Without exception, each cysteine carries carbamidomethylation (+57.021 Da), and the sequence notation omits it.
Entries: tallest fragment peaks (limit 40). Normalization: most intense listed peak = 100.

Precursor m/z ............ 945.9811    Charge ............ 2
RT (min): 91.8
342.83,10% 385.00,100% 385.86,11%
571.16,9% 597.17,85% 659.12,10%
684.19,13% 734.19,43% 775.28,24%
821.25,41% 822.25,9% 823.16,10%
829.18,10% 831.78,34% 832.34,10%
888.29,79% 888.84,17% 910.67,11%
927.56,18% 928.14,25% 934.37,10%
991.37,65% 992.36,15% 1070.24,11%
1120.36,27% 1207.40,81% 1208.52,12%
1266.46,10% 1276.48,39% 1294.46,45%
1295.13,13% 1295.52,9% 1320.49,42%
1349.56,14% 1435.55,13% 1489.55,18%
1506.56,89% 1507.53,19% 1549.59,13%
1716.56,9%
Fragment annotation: y3 (385.00) | y5 (597.17) | y6 (734.19) | y7 (821.25) | y8 (934.37) | y9 (991.37) | y10 (1120.36) | y11 (1207.40) | y12 (1320.49) | y13 (1435.55) | y14 (1549.59) | y14++ (775.28) | y15++ (831.78) | y16++ (888.29) | b5 (571.16) | b6 (684.19) | b10 (1070.24) | b12 (1294.46) | b14 (1506.56) | b16 (1716.56) | b12-H2O (1276.48) | b14-NH3 (1489.55) | a12 (1266.46) | y3 13C (385.86) | y7 13C (822.25) | y9 13C (992.36) | y11 13C (1208.52) | b14 13C (1507.53)
Candidate peptides: {"DLLNDLSEGLSHPDPIR": "very strong"}
Mods: none
Formula: C81H131N23O29
Calculated mass: 1889.9483 Da
Error: -0.3 ppm
Explained intensity: 86%
Bonds covered: 14 of 16
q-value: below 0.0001
Observed mass: 1889.948 Da
Order taken from the database: P13-D14, P15-I16

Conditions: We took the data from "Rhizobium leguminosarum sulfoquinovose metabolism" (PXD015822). The analysed material came from Rhizobium cf. leguminosarum. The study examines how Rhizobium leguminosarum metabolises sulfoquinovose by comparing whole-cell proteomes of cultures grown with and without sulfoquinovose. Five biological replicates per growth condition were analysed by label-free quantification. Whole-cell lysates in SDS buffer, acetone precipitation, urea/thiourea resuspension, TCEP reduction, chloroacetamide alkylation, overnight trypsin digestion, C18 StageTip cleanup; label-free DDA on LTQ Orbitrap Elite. Sample details: material: whole cell lysate; treatment: sulfoquinovose. The enzyme used for digestion was trypsin. Setup: LTQ Orbitrap Elite, CID. Expect fragment mass errors of up to 0.5 m/z.